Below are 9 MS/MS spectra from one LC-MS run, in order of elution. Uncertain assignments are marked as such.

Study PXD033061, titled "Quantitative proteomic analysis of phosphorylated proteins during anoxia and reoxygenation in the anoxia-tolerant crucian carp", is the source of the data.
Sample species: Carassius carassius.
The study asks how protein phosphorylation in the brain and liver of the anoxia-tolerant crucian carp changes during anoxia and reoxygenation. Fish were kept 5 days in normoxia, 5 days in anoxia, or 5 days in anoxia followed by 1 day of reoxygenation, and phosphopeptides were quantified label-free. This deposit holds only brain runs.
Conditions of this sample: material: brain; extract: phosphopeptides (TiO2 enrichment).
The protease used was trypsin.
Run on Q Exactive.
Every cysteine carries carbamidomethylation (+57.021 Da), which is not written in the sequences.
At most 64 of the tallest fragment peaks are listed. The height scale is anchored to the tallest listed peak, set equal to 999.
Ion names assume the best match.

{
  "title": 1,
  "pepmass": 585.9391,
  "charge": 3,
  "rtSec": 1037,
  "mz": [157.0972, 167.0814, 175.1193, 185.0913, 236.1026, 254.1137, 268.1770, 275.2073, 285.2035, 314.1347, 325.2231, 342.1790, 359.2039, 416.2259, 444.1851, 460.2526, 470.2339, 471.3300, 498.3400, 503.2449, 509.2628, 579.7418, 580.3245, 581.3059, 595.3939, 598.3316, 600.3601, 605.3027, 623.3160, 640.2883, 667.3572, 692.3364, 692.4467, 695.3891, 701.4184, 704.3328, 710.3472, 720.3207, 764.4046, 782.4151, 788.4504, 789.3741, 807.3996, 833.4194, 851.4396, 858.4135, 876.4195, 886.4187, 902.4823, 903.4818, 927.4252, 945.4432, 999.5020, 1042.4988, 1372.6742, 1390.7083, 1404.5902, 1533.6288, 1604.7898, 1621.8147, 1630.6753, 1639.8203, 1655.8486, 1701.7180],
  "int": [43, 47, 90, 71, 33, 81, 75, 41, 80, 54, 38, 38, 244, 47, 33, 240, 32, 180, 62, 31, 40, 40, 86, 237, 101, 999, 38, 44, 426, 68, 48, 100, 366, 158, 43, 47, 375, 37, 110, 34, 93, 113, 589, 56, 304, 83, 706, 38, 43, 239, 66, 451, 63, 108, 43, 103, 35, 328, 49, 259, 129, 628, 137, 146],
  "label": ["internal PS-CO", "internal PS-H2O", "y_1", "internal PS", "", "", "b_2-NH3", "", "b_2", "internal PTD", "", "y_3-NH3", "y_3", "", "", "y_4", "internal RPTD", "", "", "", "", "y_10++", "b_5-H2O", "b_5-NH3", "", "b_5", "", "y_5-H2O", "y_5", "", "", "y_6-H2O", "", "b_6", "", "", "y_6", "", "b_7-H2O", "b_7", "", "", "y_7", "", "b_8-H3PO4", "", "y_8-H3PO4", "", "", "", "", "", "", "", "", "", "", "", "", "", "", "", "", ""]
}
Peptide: KRPTDPSS[+79.9663]PSYTPSR
Estimated confidence: very high
Error: -1.9 ppm | Bond coverage: 10 of 14

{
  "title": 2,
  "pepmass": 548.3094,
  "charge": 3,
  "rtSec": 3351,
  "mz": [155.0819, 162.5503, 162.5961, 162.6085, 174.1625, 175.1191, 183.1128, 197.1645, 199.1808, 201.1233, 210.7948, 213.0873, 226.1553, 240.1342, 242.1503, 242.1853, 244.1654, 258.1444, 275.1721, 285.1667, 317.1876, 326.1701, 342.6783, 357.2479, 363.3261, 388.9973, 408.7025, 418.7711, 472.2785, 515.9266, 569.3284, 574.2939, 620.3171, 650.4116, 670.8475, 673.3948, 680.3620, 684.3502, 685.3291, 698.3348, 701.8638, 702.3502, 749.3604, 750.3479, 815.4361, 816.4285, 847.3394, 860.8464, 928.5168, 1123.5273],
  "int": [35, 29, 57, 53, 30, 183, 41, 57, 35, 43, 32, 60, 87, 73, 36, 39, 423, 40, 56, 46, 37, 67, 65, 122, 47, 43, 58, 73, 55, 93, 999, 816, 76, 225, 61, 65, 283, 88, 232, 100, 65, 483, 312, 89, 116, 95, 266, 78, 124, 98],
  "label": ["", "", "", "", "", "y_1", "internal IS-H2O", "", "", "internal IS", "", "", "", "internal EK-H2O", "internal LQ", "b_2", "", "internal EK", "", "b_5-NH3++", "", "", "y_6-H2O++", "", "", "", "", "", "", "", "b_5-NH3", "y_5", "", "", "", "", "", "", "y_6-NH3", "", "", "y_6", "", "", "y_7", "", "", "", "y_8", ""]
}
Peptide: KISEKELLQGLNDR
Estimated confidence: high
Error: +0.8 ppm | Bond coverage: 6 of 13

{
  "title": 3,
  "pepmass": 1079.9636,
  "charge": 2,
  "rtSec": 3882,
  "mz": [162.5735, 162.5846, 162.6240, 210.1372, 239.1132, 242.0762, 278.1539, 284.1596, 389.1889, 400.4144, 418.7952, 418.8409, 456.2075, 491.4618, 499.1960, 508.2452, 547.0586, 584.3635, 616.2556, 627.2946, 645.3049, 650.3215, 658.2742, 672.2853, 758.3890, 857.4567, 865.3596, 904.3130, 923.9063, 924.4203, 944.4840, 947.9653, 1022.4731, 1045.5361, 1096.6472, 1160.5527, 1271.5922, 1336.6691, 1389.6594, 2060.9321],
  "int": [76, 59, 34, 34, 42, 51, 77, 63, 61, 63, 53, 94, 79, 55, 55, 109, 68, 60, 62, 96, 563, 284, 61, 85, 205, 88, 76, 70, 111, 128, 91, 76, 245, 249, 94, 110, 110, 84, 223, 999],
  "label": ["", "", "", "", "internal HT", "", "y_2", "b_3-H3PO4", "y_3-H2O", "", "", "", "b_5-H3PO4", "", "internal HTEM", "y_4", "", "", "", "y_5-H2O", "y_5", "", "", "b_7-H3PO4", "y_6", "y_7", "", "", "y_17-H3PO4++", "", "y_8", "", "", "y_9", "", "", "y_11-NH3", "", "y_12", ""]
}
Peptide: TLS[+79.9663]GDTDTQDTSVIHTEMK
Estimated confidence: moderate
Could also be: TLSGDT[+79.9663]DTQDTSVIHTEMK - very low; T[+79.9663]LSGDTDTQDTSVIHTEMK - very low
These differ only in where the modification sits.

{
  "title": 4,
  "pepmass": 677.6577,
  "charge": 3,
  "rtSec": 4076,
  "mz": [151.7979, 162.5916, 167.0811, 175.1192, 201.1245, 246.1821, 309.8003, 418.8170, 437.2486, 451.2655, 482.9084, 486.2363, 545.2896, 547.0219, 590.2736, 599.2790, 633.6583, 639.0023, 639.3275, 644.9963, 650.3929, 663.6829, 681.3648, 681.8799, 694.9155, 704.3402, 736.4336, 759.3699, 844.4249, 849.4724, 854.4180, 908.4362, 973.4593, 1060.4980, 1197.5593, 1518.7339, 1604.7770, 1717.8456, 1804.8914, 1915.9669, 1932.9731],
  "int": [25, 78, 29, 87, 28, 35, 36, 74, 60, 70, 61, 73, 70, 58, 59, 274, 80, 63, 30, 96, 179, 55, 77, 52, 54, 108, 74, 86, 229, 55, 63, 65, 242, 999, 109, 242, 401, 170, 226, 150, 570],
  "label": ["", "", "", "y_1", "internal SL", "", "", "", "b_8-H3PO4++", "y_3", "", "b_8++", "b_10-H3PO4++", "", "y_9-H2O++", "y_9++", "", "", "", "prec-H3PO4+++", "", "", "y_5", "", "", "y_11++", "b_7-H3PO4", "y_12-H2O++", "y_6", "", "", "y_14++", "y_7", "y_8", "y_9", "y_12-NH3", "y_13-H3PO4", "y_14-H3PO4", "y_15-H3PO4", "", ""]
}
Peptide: KSLS[+79.9663]QPLHSEYTELYR
Estimated confidence: moderate
Could also be: KS[+79.9663]LSQPLHSEYTELYR - very low
These differ only in where the modification sits.

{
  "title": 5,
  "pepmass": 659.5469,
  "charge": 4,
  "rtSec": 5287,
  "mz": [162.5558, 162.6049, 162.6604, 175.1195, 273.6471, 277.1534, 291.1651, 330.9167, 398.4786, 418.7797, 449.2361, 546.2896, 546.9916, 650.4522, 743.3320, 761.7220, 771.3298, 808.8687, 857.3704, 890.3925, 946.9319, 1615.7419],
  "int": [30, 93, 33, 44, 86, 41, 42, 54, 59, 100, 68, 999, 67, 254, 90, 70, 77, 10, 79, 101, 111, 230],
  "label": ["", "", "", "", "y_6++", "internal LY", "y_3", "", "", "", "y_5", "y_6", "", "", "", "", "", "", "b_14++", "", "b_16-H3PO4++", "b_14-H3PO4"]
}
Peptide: S[+79.9663]QSQHELDEHLSELYNVPSASGK
Estimated confidence: very low
Could also be: SQS[+79.9663]QHELDEHLSELYNVPSASGK - very low; SQSQHELDEHLS[+79.9663]ELYNVPSASGK - very low
These differ only in where the modification sits.

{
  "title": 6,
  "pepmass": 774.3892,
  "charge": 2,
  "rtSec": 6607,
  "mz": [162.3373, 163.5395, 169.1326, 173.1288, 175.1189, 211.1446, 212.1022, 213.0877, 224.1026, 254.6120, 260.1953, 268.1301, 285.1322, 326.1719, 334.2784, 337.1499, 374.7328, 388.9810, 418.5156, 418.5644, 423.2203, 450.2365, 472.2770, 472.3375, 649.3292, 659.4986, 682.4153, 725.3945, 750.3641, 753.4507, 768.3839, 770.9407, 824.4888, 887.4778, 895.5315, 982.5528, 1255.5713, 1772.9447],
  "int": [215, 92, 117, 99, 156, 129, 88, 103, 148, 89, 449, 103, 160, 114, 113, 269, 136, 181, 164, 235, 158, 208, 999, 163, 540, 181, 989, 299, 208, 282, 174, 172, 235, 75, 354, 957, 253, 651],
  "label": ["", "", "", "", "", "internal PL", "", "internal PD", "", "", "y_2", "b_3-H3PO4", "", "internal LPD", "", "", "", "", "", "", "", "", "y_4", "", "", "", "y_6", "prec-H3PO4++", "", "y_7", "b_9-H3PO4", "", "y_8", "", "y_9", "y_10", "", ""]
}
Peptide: S[+79.9663]PTSLSAAAPLPDLK
Estimated confidence: high
Error: -0.4 ppm | Bond coverage: 7 of 14

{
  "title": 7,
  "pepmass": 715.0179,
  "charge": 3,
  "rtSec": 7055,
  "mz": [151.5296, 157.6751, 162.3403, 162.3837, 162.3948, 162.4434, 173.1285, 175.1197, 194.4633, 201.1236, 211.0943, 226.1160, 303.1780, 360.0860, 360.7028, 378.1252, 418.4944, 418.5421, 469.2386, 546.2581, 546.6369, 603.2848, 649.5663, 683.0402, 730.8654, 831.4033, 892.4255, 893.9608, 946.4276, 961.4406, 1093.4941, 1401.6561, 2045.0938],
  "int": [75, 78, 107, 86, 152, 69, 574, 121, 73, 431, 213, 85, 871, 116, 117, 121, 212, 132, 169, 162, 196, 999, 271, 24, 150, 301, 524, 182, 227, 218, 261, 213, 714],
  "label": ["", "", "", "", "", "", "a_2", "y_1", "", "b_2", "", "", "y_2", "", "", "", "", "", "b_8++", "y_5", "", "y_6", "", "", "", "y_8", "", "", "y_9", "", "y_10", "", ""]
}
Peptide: SIKDHLQDIFDDLGAGDQR
Estimated confidence: very high
Error: -1.1 ppm | Bond coverage: 9 of 18

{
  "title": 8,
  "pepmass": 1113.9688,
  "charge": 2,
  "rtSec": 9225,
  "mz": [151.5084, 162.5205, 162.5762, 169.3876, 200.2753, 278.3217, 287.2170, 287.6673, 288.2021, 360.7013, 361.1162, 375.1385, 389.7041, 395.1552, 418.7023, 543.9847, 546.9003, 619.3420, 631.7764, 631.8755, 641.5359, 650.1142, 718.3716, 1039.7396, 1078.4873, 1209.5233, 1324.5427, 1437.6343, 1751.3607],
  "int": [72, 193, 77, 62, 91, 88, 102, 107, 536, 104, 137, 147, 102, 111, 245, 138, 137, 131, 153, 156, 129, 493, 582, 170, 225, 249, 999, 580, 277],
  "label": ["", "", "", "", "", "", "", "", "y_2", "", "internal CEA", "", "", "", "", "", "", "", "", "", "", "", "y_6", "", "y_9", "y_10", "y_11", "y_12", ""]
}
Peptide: NDCEASLIDMMNDSVEDLR
Estimated confidence: high
Error: -0.4 ppm | Bond coverage: 6 of 18

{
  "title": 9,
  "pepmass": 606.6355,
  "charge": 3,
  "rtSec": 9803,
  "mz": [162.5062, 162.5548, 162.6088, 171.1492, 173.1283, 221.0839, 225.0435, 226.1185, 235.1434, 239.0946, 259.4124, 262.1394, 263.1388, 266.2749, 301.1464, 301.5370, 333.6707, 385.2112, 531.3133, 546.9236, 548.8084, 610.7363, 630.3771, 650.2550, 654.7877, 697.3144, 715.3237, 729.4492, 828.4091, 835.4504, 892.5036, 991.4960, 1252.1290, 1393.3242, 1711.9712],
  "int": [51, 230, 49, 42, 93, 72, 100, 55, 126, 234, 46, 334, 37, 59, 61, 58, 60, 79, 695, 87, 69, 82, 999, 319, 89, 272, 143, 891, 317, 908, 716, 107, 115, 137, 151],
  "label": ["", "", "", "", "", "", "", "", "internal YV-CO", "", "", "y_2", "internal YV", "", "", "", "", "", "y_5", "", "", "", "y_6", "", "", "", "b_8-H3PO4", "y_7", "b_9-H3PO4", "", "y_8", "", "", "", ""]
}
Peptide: S[+79.9663]LSTAGESLYVVLGVDK
Estimated confidence: low
Could also be: SLS[+79.9663]TAGESLYVVLGVDK - very low; SLST[+79.9663]AGESLYVVLGVDK - very low
These differ only in where the modification sits.